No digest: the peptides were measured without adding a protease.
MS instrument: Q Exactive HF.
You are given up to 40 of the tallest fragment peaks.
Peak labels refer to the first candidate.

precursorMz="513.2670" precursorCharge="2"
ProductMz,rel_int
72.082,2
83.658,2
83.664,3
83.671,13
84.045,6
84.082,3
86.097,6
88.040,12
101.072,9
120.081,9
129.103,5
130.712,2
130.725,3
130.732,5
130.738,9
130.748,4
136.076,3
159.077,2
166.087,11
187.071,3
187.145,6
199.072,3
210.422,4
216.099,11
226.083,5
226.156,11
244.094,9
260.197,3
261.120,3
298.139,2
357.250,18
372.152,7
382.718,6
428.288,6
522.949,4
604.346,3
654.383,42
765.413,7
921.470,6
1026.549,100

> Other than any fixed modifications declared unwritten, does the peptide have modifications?
The answer is no.

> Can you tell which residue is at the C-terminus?
L/I (leucine or isoleucine).

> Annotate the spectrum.
- y2, 260.20
- y3, 357.25
- y4, 428.29
- y6, 654.38
- b2, 244.09
- b3, 372.15
- y7-NH3, 765.41
- y7-H2O^2, 382.72
- b2-H2O, 226.08
- a2, 216.10
- PEA internal, 298.14
- E-H2O immonium, 84.05
- K-NH3 immonium, 84.08
- L/I immonium, 86.10
- Q immonium, 101.07

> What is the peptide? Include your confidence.
1. NEQPEAPKL (confidence 0.99)